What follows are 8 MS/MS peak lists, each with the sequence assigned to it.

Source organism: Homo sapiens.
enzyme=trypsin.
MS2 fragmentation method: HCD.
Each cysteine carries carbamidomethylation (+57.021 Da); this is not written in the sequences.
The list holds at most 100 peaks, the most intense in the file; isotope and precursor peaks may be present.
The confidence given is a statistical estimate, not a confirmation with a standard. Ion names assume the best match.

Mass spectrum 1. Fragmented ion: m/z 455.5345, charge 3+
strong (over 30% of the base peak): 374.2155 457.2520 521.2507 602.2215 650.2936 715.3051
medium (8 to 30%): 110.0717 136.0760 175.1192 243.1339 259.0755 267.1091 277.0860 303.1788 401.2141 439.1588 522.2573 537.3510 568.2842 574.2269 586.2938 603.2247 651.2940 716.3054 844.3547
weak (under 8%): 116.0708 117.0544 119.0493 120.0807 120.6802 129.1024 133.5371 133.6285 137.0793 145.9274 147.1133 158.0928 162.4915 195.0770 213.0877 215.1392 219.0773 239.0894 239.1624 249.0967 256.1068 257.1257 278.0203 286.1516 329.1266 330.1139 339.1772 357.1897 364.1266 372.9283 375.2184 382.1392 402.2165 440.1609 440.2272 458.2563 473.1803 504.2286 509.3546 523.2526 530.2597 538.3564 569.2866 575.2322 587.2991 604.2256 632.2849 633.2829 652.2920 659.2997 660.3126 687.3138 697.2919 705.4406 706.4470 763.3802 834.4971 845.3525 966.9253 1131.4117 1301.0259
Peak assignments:
110.0717,H immonium
136.0760,Y immonium
137.0793,Y immonium iso1
158.0928,y1-NH3
175.1192,y1
215.1392,internal-LE-CO
243.1339,internal-LE
249.0967,b2-H2O
259.0755,internal-EM(ox)-H2O
267.1091,b2
277.0860,internal-EM(ox)
286.1516,y2-NH3
303.1788,y2
357.1897,y3-NH3
364.1266,b3-H2O
374.2155,y3
375.2184,y3 iso1
382.1392,b3
439.1588,b4
440.1609,b4 iso1
457.2520,y4-CH4SO
458.2563,y4-CH4SO iso1
504.2286,y4-NH3
521.2507,y4
522.2573,y4 iso1
574.2269,a5
575.2322,a5 iso1
586.2938,y5-CH4SO
587.2991,y5-CH4SO iso1
602.2215,b5
603.2247,b5 iso1
604.2256,b5 iso2
632.2849,y5-H2O
633.2829,y5-H2O iso1
650.2936,y5
651.2940,y5 iso1
652.2920,y5 iso2
687.3138,a6
697.2919,b6-H2O
715.3051,b6
716.3054,b6 iso1
763.3802,y6
844.3547,b7
845.3525,b7 iso1
Best match: HEDGYLEM(ox)AQR
Probability correct: 99%
Monoisotopic mass: 1363.5827 Da
Precursor neutral mass: 1363.582 Da
Stretches of unproven order: H1-E2

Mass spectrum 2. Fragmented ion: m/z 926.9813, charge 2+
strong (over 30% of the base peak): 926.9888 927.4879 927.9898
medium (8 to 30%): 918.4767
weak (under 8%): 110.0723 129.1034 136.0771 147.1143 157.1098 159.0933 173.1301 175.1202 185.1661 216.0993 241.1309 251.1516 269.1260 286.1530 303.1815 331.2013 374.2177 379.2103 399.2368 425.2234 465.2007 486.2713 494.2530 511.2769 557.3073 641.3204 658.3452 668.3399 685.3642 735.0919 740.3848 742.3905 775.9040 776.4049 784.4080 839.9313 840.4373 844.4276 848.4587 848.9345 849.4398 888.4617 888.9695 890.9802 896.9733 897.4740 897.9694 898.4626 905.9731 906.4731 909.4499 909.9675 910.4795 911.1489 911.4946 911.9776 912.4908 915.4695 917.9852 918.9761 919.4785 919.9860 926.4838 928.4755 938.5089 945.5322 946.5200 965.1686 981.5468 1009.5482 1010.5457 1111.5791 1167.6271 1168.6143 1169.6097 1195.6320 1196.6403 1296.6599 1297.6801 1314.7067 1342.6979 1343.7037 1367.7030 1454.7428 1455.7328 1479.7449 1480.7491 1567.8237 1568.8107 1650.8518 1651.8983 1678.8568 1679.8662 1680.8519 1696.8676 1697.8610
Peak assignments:
110.0723,H immonium
157.1098,y1-H2O
159.0933,W immonium
175.1202,y1
269.1260,b2-NH3
286.1530,b2
303.1815,y2
374.2177,y3
399.2368,b3
486.2713,b4
494.2530,y4-NH3
511.2769,y4
557.3073,b5
641.3204,y5-NH3
658.3452,y5
668.3399,b6-NH3
685.3642,b6
740.3848,b13^2
742.3905,b7
775.9040,b14^2
776.4049,b14^2 iso1
784.4080,y14^2
839.9313,b15^2
840.4373,b15^2 iso1
844.4276,y6
848.9345,y15^2
849.4398,y15^2 iso1
915.4695,y7
917.9852,prec-H2O^2
918.4767,prec-NH3^2
918.9761,prec-NH3^2 iso1
919.4785,prec-NH3^2 iso2
919.9860,prec-NH3^2 iso3
926.9888,prec^2
927.4879,prec^2 iso1
927.9898,prec^2 iso2
938.5089,b9
1009.5482,b10
1010.5457,b10 iso1
1111.5791,y9
1167.6271,a11
1168.6143,y10
1169.6097,y10 iso1
1195.6320,b11
1196.6403,b11 iso1
1296.6599,y11
1314.7067,a12
1342.6979,b12
1343.7037,b12 iso1
1367.7030,y12
1454.7428,y13
1479.7449,b13
1480.7491,b13 iso1
1567.8237,y14
1650.8518,a15
1678.8568,b15
1679.8662,b15 iso1
1696.8676,y15
1697.8610,y15 iso1
Best match: RELSAQGPVAWFHAQR
Probability correct: 99%
Monoisotopic mass: 1851.9492 Da
Precursor neutral mass: 1851.948 Da
Stretches of unproven order: P8-V9

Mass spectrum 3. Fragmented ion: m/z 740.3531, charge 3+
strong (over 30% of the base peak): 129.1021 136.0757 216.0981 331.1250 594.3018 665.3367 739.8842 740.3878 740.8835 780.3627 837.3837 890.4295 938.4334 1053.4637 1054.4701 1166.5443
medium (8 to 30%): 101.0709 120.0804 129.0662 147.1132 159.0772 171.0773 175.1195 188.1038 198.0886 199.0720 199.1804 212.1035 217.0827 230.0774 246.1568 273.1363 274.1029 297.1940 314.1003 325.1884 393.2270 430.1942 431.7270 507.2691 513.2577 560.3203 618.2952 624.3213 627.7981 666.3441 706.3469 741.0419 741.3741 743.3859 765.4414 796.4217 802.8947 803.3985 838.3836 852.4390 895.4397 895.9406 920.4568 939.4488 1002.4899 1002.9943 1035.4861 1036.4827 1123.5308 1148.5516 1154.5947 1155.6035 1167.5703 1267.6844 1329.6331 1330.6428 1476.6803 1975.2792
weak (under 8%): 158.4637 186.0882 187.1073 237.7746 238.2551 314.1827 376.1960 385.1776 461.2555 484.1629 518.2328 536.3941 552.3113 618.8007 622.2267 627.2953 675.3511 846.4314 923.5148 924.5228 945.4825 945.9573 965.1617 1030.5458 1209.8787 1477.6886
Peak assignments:
101.0709,Q immonium
120.0804,F immonium
136.0757,Y immonium
159.0772,internal-TG
175.1195,y1
186.0882,internal-GQ
188.1038,a2
198.0886,b2-H2O
199.0720,b2-NH3
216.0981,b2
217.0827,internal-DT
230.0774,internal-ND
246.1568,y2
274.1029,internal-DTG
314.1003,b3-NH3
314.1827,internal-GQK
331.1250,b3
376.1960,y3-NH3
393.2270,y3
430.1942,b4
461.2555,internal-GQKF
507.2691,y4
518.2328,y10-H2O^2
594.3018,y5
665.3367,y6
666.3441,y6 iso1
780.3627,y7
802.8947,y14^2
803.3985,y14^2 iso1
837.3837,y8
838.3836,y8 iso1
890.4295,b8
895.4397,y16^2
895.9406,y16^2 iso1
938.4334,y9
1002.4899,y18^2
1002.9943,y18^2 iso1
1035.4861,b9-H2O
1036.4827,b9-NH3
1053.4637,y10
1054.4701,y10 iso1
1148.5516,y11-H2O
1166.5443,y11
1476.6803,y13
1477.6886,y13 iso1
Best match: TNDVGQKFYLDTGDASNFAR
Probability correct: 99%
Monoisotopic mass: 2218.0291 Da
Precursor neutral mass: 2218.037 Da
Stretches of unproven order: T1-N2, G5-Q6

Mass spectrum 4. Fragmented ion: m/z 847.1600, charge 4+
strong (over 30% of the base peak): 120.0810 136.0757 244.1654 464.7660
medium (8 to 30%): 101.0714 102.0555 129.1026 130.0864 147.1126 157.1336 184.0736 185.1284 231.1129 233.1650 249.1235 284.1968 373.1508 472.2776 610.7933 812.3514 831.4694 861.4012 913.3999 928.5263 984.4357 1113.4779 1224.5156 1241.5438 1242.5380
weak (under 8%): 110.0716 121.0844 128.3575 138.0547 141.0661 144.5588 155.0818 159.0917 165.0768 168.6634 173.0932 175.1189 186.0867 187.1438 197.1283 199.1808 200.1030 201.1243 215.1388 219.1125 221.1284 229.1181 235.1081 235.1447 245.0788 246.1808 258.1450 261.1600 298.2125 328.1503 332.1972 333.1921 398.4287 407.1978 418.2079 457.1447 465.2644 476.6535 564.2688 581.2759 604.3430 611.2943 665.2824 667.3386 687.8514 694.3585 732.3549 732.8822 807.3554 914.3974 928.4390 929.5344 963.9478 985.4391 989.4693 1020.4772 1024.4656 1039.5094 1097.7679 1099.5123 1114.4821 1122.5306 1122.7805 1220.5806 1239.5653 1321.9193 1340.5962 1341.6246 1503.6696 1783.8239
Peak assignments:
101.0714,Q immonium
102.0555,E immonium
120.0810,F immonium
121.0844,F immonium iso1
129.1026,y1-H2O
130.0864,y1-NH3
136.0757,Y immonium
147.1126,y1
233.1650,a2
258.1450,y2-H2O
261.1600,b2
298.2125,internal-IIA
332.1972,internal-IAF
407.1978,y3
418.2079,internal-AFAQ
665.2824,y5
732.3549,b6
807.3554,y13-H2O^2
812.3514,y6
861.4012,b7
913.3999,y7
914.3974,y7 iso1
984.4357,y8
985.4391,y8 iso1
1024.4656,b8
1113.4779,y9
1114.4821,y9 iso1
1220.5806,b10-H2O
1224.5156,y10-NH3
1241.5438,y10
1242.5380,y10 iso1
1340.5962,y11
1503.6696,y12
Best match: FIEDNIEYITIIAFAQYVQEATFEEMEK as its M+1 isotope
Probability correct: 85%
Other candidates: FIEDNIEYITIIAFAQ(deam)YVQEATFEEMEK - 5%
Either deamidation, or the instrument picked a heavier isotope.
Monoisotopic mass: 3383.6159 Da
Precursor neutral mass: 3384.611 Da (M+1 peak)
Stretches of unproven order: F1-I2, E3-I6, I9-Q16, M26-E27

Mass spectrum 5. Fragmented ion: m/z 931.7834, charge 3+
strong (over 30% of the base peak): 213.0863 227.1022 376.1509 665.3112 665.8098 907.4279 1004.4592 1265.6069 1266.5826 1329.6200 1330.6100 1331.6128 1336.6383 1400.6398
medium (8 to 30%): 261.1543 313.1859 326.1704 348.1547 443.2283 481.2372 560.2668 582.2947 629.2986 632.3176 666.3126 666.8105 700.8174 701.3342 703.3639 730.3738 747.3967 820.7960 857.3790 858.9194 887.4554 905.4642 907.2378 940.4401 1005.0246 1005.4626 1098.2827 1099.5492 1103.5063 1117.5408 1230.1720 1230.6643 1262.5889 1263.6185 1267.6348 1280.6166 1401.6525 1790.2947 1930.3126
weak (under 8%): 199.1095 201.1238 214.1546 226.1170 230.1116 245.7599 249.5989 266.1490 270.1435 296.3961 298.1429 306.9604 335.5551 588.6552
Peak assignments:
201.1238,internal-TV
213.0863,internal-PD
214.1546,a2
227.1022,internal-PE
230.1116,internal-QT
261.1543,y2
313.1859,b3
326.1704,internal-PEV
376.1509,internal-PDY
443.2283,b4-NH3
481.2372,y4
560.2668,internal-PDYIA
582.2947,y5
665.3112,y11^2
665.8098,y11^2 iso1
666.3126,y11^2 iso2
666.8105,y11^2 iso3
700.8174,y12^2
730.3738,b7-NH3
747.3967,b7
857.3790,y7
887.4554,b9-H2O
905.4642,b9
1004.4592,y8
1005.4626,y8 iso1
1099.5492,b11-H2O
1103.5063,y9
1117.5408,b11
1262.5889,b12-H2O
1265.6069,y11-CH4SO
1280.6166,b12
1329.6200,y11
1336.6383,y12-CH4SO
1400.6398,y12
1401.6525,y12 iso1
Best match: QLAFSTVGTPDYIAPEVFM(ox)QTGYNK
Probability correct: 99%
Monoisotopic mass: 2792.3367 Da
Precursor neutral mass: 2792.328 Da
Stretches of unproven order: Q1-A3, F4-V7, G8-T9, P10-D11, P15-E16, M19-Q20, G22-Y23, N24-K25

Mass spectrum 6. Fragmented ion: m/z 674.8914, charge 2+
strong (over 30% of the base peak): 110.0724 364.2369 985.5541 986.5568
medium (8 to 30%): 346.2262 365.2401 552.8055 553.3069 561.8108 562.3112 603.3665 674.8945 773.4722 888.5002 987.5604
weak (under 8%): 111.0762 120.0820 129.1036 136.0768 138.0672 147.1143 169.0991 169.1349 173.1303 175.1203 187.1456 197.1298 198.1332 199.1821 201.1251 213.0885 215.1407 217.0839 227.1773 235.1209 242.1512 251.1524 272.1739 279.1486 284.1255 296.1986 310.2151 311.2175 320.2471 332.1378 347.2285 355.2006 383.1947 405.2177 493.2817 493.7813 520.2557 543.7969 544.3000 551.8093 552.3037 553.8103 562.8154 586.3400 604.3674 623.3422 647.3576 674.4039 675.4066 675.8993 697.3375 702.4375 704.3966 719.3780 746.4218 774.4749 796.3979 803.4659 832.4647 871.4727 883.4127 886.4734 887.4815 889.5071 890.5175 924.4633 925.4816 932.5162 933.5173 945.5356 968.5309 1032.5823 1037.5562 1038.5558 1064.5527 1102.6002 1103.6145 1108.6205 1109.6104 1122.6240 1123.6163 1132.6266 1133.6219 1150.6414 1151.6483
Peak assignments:
110.0724,H immonium
111.0762,H immonium iso1
120.0820,F immonium
169.0991,internal-PA
169.1349,internal-VP-CO
175.1203,y1
197.1298,internal-VP
198.1332,internal-VP iso1
199.1821,a2
213.0885,internal-PD
227.1773,b2
235.1209,internal-HP
251.1524,internal-LH
284.1255,internal-PDA
346.2262,b3-H2O
347.2285,b3-H2O iso1
364.2369,b3
365.2401,b3 iso1
383.1947,internal-PDAV
493.2817,y9^2
493.7813,y9^2 iso1
552.8055,y10-H2O^2
553.3069,y10-H2O^2 iso1
553.8103,y10-H2O^2 iso2
561.8108,y10^2
562.3112,y10^2 iso1
562.8154,y10^2 iso2
586.3400,y5-NH3
603.3665,y5
604.3674,y5 iso1
647.3576,b6
674.8945,prec^2
702.4375,y6
746.4218,b7
773.4722,y7
774.4749,y7 iso1
871.4727,y8-NH3
888.5002,y8
889.5071,y8 iso1
890.5175,y8 iso2
968.5309,y9-NH3
985.5541,y9
986.5568,y9 iso1
987.5604,y9 iso2
1122.6240,y10
Best match: LLHPDAVPALFR
Probability correct: 99%
Monoisotopic mass: 1347.7663 Da
Precursor neutral mass: 1347.768 Da
Stretches of unproven order: P8-F11

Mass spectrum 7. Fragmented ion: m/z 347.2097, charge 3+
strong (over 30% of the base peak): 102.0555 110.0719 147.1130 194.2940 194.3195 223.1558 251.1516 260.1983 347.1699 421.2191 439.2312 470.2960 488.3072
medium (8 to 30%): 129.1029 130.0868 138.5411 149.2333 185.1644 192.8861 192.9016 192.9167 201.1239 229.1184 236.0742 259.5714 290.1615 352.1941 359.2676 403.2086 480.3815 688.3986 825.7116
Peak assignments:
102.0555,E immonium
110.0719,H immonium
129.1029,y1-H2O
130.0868,y1-NH3
147.1130,y1
201.1239,internal-SL
223.1558,a2
229.1184,internal-EV
251.1516,b2
260.1983,y2
352.1941,b3
359.2676,y3
421.2191,b4-H2O
439.2312,b4
470.2960,y4-H2O
488.3072,y4
Best match: HITSLEVIK
Probability correct: 99%
Monoisotopic mass: 1038.6073 Da
Precursor neutral mass: 1038.607 Da
Stretches of unproven order: H1-I2

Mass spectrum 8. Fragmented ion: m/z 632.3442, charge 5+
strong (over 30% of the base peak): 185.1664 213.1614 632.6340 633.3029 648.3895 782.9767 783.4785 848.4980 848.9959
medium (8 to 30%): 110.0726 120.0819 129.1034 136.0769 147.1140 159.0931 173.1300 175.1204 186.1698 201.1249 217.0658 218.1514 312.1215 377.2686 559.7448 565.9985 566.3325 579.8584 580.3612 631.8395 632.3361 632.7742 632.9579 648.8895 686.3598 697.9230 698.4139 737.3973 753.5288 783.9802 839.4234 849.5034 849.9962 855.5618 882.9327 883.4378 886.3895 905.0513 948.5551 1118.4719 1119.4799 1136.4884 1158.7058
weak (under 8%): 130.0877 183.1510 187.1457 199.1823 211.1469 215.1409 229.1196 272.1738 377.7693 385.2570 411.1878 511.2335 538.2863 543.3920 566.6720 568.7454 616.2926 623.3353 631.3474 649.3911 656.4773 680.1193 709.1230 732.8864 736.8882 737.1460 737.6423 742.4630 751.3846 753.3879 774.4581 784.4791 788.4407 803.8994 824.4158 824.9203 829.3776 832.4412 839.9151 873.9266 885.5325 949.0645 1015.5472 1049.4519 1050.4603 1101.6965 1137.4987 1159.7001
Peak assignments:
110.0726,H immonium
129.1034,y1-H2O
130.0877,y1-NH3
136.0769,Y immonium
147.1140,y1
159.0931,W immonium
183.1510,internal-PL-CO
185.1664,a2
186.1698,a2 iso1
201.1249,y2-NH3
211.1469,internal-PL
213.1614,b2
218.1514,y2
229.1196,internal-ID
377.2686,y7^2
377.7693,y7^2 iso1
543.3920,y5
565.9985,y16^3
566.3325,y16^3 iso1
566.6720,y16^3 iso2
579.8584,y11^2
580.3612,y11^2 iso1
648.3895,y12^2
648.8895,y12^2 iso1
649.3911,y12^2 iso2
656.4773,y6
697.9230,y13^2
753.5288,y7
774.4581,y15-NH3^2
782.9767,y15^2
783.4785,y15^2 iso1
783.9802,y15^2 iso2
784.4791,y15^2 iso3
848.4980,y16^2
848.9959,y16^2 iso1
849.5034,y16^2 iso2
948.5551,y18^2
949.0645,y18^2 iso1
1101.6965,y10
1158.7058,y11
1159.7001,y11 iso1
Best match: LVIDWHNYGYSIMGLVHGPNHPLVLLAK as its M+1 isotope
Probability correct: 85%
Monoisotopic mass: 3155.6743 Da
Precursor neutral mass: 3156.685 Da (M+1 peak)
Stretches of unproven order: L1-V2, I3-Y10, S11-I12, G14-L15, P19-H21, V24-L26